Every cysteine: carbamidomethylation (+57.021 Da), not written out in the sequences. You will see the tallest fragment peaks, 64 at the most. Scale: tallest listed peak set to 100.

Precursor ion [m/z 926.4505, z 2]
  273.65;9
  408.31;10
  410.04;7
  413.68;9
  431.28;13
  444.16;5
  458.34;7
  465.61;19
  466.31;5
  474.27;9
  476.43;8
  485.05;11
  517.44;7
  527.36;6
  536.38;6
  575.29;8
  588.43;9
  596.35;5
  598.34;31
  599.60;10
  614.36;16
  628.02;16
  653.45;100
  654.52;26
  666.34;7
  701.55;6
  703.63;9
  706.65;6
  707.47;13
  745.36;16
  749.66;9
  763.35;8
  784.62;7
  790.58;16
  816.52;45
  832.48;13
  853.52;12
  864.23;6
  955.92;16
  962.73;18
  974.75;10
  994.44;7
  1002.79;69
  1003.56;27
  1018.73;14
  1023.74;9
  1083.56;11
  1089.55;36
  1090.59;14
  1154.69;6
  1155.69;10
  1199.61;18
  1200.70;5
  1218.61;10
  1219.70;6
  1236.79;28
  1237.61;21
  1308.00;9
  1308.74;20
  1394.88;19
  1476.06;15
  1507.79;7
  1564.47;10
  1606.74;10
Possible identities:
  TWGLSAFSWYPFYAR (firm, 99%)
PTMs: none
Intensity explained: 54%
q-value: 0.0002
Assignments:
ion	m/z
b4	458.34
a5	517.44
b5-H2O	527.36
y8-H2O(2+)	536.38
a6	588.43
b6-H2O	598.34
y5	653.45
y5 M+1	654.52
b7-H2O or y12-H2O(2+)	745.36
b7	763.35
y6	816.52
b8-H2O	832.48
y7	1002.79
y8	1089.55
y8 M+1	1090.59
b10	1199.61
b10 M+1	1200.70
y9-H2O	1218.61
y9	1236.79
y9 M+1	1237.61
y11	1394.88
y12	1507.79
b13	1606.74

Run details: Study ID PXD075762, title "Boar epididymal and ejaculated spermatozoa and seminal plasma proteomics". Material from Sus scrofa domesticus was analysed. The sample was digested using trypsin. MS instrument: LTQ Orbitrap Velos | fragmentation: CID. Fragment masses are of low resolution, good to about 0.5 m/z.